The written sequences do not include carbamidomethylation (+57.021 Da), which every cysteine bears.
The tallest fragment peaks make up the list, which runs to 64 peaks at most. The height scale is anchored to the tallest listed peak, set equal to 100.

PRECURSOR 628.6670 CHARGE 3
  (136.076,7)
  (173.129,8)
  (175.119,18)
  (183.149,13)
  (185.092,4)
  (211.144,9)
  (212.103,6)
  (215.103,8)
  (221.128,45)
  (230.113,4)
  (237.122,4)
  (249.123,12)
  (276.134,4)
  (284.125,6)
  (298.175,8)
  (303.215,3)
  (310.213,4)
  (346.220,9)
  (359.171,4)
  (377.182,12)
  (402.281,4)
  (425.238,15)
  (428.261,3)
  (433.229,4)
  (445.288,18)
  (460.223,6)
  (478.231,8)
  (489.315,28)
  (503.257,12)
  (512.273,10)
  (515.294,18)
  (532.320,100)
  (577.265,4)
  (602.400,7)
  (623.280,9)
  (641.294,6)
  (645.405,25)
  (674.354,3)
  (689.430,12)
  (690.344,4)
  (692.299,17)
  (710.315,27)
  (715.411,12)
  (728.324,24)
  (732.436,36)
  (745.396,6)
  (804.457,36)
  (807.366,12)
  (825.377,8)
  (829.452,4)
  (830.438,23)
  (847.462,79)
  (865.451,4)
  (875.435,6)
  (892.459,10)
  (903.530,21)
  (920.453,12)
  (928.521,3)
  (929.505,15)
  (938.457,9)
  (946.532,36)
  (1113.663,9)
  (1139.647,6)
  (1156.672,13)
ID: TFQTYSPIVDSLSVK[Carbamyl]R (0.90)
Elemental formula: C84H134N22O27
Calculated mass: 1882.9789 Da
Error: +0.2 ppm
Backbone bonds with an ion: 14 of 15
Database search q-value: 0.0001
From protein: Large ribosomal subunit protein bL19 (rplS, Q9HXQ2)
Residues: 74-89
Measured neutral mass: 1882.979 Da
Order not fixed by the main ion series: T1-F2
Interpreted peaks: y1 at 175.119; y2 at 346.220; y3 at 445.288; y4 at 532.320; y5 at 645.405; y6 at 732.436; y7 at 847.462; y8 at 946.532; y10 at 1156.672; b2 at 249.123; b3 at 377.182; b4 at 478.231; b5 at 641.294; b6 at 728.324; b7 at 825.377; b8 at 938.457; y3-NH3 at 428.261; y4-NH3 at 515.294; y6-NH3 at 715.411; y7-H2O at 829.452; y7-NH3 at 830.438; y8-H2O at 928.521; y8-NH3 at 929.505; y10-NH3 at 1139.647; b3-H2O at 359.171; b4-H2O at 460.223; b5-H2O at 623.280; b6-H2O at 710.315; b7-H2O at 807.366; b8-H2O at 920.453; a2 at 221.128; int PI-CO at 183.149; int SP at 185.092; int PI at 211.144; int QT-H2O at 212.103; int VD at 215.103; int QT at 230.113; int FQ at 276.134; int SPI at 298.175; int PIV at 310.213; int PIVD at 425.238; int PIVDS at 512.273; Y immonium at 136.076

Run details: The sample was sourced from Pseudomonas aeruginosa BWHPSA046. Target proteins of the cyclophostin/cyclipostin analog inhibitor probe CyC32yne were captured from a total lysate of Pseudomonas aeruginosa PAO1 by click-chemistry activity-based protein profiling. Probe-treated lysate was compared with a DMSO control lysate by label-free proteomics. Experimental condition: strain: PAO1; material: total cell lysate; extract: streptavidin enrichment of desthiobiotin-clicked proteins. The sample was digested using trypsin. The mass spectrometer was Q Exactive Plus. Multiply charged fragments may be listed at their singly charged m/z, since the data were charge-deconvoluted.